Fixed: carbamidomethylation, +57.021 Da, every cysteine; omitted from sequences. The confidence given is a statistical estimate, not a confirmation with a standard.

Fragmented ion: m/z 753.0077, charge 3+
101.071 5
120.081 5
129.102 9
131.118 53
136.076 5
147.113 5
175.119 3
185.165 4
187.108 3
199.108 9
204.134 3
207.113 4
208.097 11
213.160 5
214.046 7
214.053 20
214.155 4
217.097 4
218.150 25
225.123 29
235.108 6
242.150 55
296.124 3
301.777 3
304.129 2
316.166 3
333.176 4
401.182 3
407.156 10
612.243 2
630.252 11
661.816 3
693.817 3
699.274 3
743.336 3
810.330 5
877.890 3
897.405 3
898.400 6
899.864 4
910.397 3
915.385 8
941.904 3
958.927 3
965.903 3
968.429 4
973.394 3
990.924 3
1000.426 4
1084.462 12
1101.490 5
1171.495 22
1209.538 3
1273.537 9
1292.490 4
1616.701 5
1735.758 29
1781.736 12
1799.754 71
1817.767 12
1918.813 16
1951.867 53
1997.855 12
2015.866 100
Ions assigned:
147.11,y1 +K
218.15,y2 +A
333.18,y3 +D
810.33,y7
973.39,y8 +Y
1101.49,y9 +K
1273.54,y11 +GD
693.82,y12++ +L
1817.77,y15 +W[Oxidation]ND
1918.81,y16 +T
2015.87,y17 +P
242.15,b2 +LQ
898.40,b15++
129.10,y1-H2O
296.12,y5-H2O++
1084.46,y9-NH3
1209.54,y11-CH4SO
661.82,y12-CH4SO++
1799.75,y15-H2O
1951.87,y17-CH4SO
1997.86,y17-H2O
225.12,b2-NH3
214.16,a2
199.11,internal PT
304.13,internal TW[Oxidation]
401.18,internal PTW[Oxidation]
630.25,internal PTW[Oxidation]ND
743.34,internal PTW[Oxidation]NDL
101.07,imm. Q
136.08,imm. Y
ID: LQPTW[Oxidation]NDLGDKYNSM[Oxidation]EDAK
Conf.: 70%
Runners-up: n/a
Observed mass: 2256.001 Da

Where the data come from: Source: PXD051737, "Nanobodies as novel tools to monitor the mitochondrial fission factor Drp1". The sample was prepared from Homo sapiens. Sample details: strain: HEK293; material: cell lysate pull-down (bound fraction); extract: nanotrap immunoprecipitation. The protease here was trypsin. MS/MS acquired on Q Exactive HF. Fragment peaks have been charge-reduced to 1+ wherever their charge could be determined.